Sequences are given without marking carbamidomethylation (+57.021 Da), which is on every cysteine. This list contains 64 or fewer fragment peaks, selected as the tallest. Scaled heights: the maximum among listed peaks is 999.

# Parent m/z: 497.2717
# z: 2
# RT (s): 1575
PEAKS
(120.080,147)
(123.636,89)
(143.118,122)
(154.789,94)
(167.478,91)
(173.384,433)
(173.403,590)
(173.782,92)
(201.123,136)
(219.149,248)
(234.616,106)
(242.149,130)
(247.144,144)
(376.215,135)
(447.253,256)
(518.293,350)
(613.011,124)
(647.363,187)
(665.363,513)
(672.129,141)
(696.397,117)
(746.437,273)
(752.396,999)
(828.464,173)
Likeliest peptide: AGLSFAAAASK
Assignment confidence: 0.99
Also possible: none
Modifications: none; Intensity explained: 50%; Cleavages seen: 5 of 10; Species: Ferrimicrobium acidiphilum; Residues the ladder does not order: A1-L3, A8-K11
Annotated peaks:
376.22 y4
447.25 y5
518.29 y6
665.36 y7
752.40 y8
242.15 b3
647.36 y7-H2O
201.12 int(LS)
120.08 F immonium

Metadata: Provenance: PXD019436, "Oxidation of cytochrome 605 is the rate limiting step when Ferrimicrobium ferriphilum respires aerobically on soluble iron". The sample was prepared from Ferrimicrobium acidiphilum DSM 19497. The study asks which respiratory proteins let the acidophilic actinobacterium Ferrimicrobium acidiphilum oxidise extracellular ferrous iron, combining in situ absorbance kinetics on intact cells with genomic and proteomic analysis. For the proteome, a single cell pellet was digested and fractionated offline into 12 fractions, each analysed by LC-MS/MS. Proteins were proteolysed with trypsin. Mass spectrometer: Orbitrap Fusion. Fragmentation method: HCD.